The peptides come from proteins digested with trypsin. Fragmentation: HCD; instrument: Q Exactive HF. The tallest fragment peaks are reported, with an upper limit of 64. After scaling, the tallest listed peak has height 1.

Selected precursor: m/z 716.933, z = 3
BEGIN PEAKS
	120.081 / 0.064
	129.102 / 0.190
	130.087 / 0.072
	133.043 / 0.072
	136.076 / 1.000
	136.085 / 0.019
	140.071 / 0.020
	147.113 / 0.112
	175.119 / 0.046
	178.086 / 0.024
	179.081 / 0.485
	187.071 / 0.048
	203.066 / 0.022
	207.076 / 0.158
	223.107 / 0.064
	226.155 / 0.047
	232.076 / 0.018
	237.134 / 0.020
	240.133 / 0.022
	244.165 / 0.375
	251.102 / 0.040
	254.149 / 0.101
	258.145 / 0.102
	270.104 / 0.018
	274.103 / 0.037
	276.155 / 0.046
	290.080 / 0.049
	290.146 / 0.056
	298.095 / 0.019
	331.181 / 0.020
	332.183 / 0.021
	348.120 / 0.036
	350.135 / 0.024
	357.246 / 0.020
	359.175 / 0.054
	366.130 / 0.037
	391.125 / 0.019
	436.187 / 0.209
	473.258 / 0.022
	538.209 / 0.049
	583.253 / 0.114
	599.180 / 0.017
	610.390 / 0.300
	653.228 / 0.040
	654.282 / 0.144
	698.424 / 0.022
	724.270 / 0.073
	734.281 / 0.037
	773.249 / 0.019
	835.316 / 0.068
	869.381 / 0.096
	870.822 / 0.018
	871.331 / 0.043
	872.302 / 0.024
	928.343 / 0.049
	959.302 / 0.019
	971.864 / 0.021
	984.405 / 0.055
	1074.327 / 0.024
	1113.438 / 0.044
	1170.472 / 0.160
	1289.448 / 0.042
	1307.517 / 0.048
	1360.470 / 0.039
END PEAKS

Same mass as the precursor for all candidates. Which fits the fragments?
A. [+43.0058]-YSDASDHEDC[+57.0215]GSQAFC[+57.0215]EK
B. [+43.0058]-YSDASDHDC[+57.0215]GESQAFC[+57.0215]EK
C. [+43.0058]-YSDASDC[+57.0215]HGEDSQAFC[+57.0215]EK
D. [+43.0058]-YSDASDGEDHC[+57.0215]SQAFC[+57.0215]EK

C, peptide [+43.0058]-YSDASDC[+57.0215]HGEDSQAFC[+57.0215]EK.

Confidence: fairly high
Identified fragments:
147.11 → y1
276.16 → y2
436.19 → y3
583.25 → y4
654.28 → y5
869.38 → y7
984.41 → y8
1113.44 → y9
1170.47 → y10
1307.52 → y11
734.28 → y12 2+
835.32 → y14 2+
870.82 → y15 2+
928.34 → y16 2+
971.86 → y17 2+
207.08 → b1
129.10 → y1-H2O
130.09 → y1-NH3
258.15 → y2-H2O
391.13 → b3-H2O
179.08 → a1
187.07 → internal DA
203.07 → internal SD
274.10 → internal SDA
290.08 → internal C[+57.0215]E
298.10 → internal C[+57.0215]H
120.08 → imm F
133.04 → imm C(cam)
136.08 → imm Y